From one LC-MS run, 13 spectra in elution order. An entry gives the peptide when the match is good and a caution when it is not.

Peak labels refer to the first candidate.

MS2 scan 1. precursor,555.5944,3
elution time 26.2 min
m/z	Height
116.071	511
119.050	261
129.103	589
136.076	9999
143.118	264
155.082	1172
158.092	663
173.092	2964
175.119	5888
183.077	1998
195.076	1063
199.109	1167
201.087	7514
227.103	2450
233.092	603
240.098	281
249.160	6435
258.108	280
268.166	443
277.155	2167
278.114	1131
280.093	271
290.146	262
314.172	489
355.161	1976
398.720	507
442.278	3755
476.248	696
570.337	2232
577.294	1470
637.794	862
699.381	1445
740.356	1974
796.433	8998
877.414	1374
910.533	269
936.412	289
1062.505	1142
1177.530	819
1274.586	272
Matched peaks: none made
Sequence: no confident match
Some peaks fit a peptide that may have been co-isolated: EALPEQPVAR, 2+, precursor 555.30. Ions: 175.119 y1, 201.087 b2, 314.172 b3, 442.278 y4, 570.337 y5, 699.381 y6, 796.433 y7

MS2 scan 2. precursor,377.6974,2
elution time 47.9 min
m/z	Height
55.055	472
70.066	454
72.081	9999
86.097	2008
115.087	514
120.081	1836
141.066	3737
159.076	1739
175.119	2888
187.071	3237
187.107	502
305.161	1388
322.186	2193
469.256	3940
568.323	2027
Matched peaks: 175.119 y1, 568.323 y6, 187.071 b2, 159.076 a2, 70.066 immonium P
Sequence: ADGAPAPR (prob. 40%); else none of these (prob. 60%)

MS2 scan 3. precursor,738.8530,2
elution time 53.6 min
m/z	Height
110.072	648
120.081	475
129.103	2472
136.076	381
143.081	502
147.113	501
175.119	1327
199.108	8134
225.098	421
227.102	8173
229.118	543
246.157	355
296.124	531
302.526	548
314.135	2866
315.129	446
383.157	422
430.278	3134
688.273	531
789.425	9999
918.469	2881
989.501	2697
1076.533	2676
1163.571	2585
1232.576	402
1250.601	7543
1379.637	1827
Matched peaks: none made
Sequence: unidentified

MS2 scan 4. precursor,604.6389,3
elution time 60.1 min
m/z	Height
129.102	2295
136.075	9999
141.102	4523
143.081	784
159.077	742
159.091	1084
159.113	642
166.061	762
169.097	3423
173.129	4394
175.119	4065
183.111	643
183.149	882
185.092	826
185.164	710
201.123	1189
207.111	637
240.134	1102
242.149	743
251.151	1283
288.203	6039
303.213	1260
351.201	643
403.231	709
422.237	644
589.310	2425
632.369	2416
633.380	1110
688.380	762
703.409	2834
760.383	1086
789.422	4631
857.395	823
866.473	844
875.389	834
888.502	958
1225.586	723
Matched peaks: none made
Sequence: no peptide assigned

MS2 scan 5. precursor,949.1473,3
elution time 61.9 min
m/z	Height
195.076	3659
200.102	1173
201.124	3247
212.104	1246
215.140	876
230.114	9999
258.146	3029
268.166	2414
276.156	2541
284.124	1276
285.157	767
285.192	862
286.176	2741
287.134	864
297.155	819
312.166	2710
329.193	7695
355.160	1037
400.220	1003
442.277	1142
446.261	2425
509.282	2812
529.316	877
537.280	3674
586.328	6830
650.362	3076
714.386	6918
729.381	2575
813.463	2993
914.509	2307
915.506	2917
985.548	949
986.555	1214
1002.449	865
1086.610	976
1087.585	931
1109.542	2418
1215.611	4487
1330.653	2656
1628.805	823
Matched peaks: none made
Sequence: no reliable match
Some peaks fit a peptide that may have been co-isolated: SIAQHISFANPSYLSREDVPADAVEK, 3+, precursor 948.81. Ions: 201.124 b2, 276.156 y2, 400.220 b4, 446.261 y4, 537.280 b5, 650.362 b6, 729.381 y7

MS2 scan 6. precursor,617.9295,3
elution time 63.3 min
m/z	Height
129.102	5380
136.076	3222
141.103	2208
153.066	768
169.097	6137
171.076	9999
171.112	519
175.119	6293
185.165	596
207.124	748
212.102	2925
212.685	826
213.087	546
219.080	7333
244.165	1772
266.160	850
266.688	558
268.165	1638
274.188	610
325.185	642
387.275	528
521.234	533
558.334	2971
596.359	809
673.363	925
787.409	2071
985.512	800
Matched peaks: none made
Sequence: not identified

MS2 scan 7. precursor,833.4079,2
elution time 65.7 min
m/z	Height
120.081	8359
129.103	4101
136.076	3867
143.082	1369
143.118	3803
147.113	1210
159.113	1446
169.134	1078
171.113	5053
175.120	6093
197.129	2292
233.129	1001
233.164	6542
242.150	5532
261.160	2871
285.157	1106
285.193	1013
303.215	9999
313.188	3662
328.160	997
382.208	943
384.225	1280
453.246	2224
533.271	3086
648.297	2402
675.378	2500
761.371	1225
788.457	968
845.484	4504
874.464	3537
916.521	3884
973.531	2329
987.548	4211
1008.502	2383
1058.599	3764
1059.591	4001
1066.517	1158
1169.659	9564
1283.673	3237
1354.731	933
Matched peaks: none made
Sequence: unidentified

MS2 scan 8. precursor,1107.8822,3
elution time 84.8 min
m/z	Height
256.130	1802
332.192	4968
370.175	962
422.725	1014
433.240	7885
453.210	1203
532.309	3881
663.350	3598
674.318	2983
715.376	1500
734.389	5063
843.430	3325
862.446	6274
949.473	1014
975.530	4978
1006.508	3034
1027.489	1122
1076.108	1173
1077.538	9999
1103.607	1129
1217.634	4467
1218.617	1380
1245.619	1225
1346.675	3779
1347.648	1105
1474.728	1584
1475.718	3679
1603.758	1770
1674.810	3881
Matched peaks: none made
Sequence: no confident match

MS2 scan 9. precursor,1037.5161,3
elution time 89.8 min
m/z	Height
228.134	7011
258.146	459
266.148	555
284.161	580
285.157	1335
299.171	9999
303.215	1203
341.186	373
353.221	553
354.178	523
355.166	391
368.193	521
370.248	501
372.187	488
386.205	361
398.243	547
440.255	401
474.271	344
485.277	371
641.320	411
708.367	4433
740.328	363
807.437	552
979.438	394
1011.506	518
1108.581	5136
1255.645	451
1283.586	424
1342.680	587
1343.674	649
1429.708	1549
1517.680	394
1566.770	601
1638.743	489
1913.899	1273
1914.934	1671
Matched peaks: none made
Sequence: none found
Some peaks fit a peptide that may have been co-isolated: INAVSPSVLEDAPSYHSSFPGFVPVSSYR, 3+, precursor 1037.18. Ions: 228.134 b2, 299.171 b3, 398.243 b4, 708.367 y6, 807.437 y7, 1108.581 y10, 1255.645 y11, 1342.680 y12, 1429.708 y13, 1566.770 y14

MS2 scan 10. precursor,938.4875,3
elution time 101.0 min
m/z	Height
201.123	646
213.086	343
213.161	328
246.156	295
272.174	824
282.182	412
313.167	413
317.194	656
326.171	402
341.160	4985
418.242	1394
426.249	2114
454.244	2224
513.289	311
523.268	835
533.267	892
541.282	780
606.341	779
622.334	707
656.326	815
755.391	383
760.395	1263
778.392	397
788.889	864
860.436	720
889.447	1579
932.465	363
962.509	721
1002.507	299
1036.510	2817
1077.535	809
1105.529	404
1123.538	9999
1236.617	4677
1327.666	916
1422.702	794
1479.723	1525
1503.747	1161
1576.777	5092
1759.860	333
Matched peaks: none made
Sequence: unidentified
Some peaks fit a peptide that may have been co-isolated: VSIPGWISFEQVDTAAR, 2+, precursor 938.49. Ions: 246.156 y2, 317.194 y3, 418.242 y4, 533.267 y5, 760.395 y7, 1036.510 y9, 1123.538 y10, 1236.617 y11, 1422.702 y12, 1479.723 y13, 1576.777 y14

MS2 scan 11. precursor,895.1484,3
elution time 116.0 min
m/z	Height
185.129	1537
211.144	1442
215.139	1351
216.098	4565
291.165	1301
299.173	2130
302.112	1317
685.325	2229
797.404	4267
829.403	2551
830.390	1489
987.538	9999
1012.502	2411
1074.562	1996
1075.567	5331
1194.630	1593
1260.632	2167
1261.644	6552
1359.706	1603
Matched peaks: none made
Sequence: no confident match

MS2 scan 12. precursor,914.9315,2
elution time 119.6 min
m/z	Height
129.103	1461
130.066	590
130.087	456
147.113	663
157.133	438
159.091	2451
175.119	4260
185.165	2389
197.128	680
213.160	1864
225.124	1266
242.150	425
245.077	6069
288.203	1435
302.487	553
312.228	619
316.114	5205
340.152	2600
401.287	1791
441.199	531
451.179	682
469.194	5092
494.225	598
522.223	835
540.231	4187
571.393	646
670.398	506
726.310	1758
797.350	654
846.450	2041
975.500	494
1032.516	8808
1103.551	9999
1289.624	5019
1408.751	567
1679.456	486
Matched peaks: none made
Sequence: no confident match

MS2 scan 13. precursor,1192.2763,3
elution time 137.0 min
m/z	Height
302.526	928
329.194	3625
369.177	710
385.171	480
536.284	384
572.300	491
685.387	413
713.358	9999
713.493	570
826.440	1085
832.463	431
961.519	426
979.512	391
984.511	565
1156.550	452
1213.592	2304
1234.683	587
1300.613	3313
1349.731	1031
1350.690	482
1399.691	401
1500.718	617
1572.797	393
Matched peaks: none made
Sequence: no peptide assigned
Some peaks fit a peptide that may have been co-isolated: LGSGASVLFFGVVDPAAESVVATVSGGDSALPGTEPGR, 3+, precursor 1191.95. Ions: 329.194 y3, 572.300 b7, 685.387 b8, 713.358 y7, 826.440 y8, 984.511 y10, 1234.683 b13, 1300.613 y14

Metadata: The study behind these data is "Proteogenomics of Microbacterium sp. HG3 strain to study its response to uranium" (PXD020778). The material is from Microbacterium sp. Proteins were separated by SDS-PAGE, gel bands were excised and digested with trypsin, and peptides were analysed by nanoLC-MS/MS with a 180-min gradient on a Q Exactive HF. Recorded for this sample: strain: HG3. The peptides come from proteins digested with trypsin. The peptides were measured on Q Exactive HF.